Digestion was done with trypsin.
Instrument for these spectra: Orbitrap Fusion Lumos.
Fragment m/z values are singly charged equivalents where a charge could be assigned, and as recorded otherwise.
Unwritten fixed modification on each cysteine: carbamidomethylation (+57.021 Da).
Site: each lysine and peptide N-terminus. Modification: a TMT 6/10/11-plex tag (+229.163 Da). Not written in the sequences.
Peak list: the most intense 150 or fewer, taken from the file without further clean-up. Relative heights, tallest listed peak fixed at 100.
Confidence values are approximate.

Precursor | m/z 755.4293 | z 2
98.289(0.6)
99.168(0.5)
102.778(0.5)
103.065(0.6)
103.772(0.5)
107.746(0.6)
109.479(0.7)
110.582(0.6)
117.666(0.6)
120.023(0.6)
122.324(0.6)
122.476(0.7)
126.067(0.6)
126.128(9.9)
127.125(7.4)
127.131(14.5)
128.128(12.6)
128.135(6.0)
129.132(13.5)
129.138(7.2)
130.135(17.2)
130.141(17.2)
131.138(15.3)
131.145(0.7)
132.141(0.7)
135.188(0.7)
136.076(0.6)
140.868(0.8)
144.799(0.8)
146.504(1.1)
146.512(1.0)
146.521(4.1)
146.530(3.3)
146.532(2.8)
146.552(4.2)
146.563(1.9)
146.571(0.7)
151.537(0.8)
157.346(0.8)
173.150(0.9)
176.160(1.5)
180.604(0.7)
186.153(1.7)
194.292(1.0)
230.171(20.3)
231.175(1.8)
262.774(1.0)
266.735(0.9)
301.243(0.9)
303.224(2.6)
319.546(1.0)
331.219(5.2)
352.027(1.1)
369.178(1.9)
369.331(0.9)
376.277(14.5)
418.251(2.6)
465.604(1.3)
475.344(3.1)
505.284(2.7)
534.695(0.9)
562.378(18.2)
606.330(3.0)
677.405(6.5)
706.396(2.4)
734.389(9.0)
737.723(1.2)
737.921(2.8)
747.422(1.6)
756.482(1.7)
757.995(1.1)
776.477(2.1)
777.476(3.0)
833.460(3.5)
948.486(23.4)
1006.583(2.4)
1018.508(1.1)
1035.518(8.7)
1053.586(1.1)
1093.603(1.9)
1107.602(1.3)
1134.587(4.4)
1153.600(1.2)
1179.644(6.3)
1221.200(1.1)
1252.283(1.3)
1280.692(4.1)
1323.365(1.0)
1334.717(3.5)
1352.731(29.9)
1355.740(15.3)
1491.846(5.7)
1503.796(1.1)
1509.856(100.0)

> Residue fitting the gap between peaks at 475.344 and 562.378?
Subtraction gives 87.034, which matches the residue mass of serine (S) (87.032).

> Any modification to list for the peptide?
Modifications to report: none.

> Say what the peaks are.
reporter ion at 126.128 | reporter ion at 127.125 | reporter ion at 127.131 | reporter ion at 128.128 | reporter ion at 128.135 | reporter ion at 129.132 | reporter ion at 129.138 | reporter ion at 130.135 | reporter ion at 130.141 | reporter ion at 131.138 | reporter ion at 131.145 | reporter ion isotope at 132.141 | whole tag at 230.171 | whole tag isotope at 231.175 | a1 at 303.224 | b1 at 331.219 | y1 at 376.277 | b2 at 418.251 | y2 at 475.344 | b3 at 505.284 | y3 at 562.378 | b4 at 606.330 | y4 at 677.405 | a5 at 706.396 | b5 at 734.389 | y5 at 776.477 | b6 at 833.460 | b7 at 948.486 | b8 at 1035.518 | b9 at 1134.587 | y9 at 1179.644 | parent at 1509.856

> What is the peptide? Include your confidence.
TSSTQVDSVK
Conf.: 0.99
Next best: none found

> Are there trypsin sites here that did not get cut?
Missed sites: 0.

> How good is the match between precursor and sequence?
The calculated m/z equals 755.4299; accordingly, the error equals -0.8 ppm.

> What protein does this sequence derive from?
SLAIN motif-containing protein 2 (Slain2, Q8CI08), residues 421 to 430.